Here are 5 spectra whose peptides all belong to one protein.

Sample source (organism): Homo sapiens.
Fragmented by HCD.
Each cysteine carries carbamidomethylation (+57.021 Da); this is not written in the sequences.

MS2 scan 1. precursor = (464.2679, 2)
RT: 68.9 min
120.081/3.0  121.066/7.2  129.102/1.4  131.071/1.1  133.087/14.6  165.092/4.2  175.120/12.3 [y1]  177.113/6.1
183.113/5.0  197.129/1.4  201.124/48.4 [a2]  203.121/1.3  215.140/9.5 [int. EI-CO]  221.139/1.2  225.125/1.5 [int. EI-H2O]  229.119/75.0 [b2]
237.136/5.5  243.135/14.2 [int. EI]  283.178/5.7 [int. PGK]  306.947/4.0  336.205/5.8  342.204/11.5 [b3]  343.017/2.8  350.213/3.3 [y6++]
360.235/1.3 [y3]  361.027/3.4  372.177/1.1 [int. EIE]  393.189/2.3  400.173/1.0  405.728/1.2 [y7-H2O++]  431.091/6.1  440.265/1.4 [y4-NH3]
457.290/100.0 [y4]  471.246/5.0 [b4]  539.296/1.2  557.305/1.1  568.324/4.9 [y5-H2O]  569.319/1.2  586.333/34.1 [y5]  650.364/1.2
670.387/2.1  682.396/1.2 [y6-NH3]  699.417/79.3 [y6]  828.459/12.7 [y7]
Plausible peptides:
1) VEIEPGKR (prob. 0.99)

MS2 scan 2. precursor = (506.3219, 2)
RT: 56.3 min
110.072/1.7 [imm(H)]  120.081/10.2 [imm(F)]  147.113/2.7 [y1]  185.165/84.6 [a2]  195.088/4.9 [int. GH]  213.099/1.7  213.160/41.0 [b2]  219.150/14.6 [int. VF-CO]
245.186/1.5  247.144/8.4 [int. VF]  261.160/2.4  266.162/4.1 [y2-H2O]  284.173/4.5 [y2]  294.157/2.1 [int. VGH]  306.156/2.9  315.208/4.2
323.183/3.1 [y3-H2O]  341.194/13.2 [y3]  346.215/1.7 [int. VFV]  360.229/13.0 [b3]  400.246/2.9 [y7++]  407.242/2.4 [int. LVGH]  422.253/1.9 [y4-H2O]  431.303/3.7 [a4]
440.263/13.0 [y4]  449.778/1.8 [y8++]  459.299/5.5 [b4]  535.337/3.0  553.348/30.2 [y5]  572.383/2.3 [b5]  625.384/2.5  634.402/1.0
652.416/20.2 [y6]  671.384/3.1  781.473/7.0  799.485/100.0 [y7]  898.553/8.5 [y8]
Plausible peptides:
1) IVFVLVGHK (prob. 0.99)

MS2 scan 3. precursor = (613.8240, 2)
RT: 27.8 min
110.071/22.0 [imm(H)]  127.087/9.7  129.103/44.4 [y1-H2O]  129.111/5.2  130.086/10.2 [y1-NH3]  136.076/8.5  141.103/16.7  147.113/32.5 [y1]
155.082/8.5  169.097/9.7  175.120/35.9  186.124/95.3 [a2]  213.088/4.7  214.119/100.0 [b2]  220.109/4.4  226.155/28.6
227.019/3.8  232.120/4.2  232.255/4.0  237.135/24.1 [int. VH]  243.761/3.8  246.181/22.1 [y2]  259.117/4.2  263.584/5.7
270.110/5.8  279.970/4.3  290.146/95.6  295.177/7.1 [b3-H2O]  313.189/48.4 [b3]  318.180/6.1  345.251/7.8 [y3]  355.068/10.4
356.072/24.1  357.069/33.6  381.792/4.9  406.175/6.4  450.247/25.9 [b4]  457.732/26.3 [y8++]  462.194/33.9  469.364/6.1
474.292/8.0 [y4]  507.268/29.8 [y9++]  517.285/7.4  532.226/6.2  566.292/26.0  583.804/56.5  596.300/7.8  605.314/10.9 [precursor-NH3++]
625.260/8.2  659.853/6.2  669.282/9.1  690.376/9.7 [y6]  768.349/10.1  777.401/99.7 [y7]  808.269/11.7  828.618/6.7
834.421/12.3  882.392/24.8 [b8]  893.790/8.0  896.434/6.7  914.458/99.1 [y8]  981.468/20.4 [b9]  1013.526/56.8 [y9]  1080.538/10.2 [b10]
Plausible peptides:
1) NVVHSSEEVVK (prob. 0.99)

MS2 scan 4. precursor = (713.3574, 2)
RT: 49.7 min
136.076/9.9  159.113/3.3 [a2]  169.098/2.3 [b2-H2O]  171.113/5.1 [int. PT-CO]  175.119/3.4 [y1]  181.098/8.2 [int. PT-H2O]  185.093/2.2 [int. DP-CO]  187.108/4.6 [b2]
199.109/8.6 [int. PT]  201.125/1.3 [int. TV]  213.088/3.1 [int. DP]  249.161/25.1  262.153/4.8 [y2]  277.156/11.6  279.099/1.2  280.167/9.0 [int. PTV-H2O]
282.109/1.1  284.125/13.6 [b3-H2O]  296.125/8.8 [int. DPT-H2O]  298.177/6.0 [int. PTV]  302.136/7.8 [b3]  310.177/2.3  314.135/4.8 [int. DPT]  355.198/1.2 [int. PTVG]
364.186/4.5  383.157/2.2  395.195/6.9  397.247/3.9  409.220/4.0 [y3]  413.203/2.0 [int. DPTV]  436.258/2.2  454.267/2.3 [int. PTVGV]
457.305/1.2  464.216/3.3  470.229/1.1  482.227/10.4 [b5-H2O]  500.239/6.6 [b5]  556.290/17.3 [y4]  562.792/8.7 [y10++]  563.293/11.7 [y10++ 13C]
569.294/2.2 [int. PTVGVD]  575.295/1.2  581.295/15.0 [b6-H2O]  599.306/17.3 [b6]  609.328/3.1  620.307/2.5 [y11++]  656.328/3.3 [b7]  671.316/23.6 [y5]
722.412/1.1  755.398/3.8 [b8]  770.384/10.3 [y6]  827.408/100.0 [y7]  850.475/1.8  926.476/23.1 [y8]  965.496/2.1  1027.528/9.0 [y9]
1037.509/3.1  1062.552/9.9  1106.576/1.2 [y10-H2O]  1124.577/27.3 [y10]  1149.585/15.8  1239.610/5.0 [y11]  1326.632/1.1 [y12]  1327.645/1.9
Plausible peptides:
1) VSDPTVGVDFFSR (prob. 0.99)

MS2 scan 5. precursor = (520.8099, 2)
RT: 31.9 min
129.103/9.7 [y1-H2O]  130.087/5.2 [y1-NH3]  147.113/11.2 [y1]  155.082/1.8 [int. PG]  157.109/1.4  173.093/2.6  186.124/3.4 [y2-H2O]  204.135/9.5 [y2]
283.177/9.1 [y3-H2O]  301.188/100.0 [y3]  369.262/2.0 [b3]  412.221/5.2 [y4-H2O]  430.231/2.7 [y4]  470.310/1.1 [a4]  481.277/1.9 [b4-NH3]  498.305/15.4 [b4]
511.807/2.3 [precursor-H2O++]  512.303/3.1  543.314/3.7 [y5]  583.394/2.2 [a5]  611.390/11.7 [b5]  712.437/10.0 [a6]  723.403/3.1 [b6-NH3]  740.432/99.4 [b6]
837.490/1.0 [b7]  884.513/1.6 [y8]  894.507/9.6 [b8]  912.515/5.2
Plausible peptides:
1) RLVEIEPGK (prob. 0.99)

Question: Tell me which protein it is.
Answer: Ras-related protein Rab-39B (RAB39B, Q96DA2).

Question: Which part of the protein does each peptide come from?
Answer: VSDPTVGVDFFSR (36-48), RLVEIEPGK (48-56), VEIEPGKR (50-57), IVFVLVGHK (116-124), NVVHSSEEVVK (196-206).

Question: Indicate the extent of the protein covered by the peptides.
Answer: Coverage 20% (42/213 residues).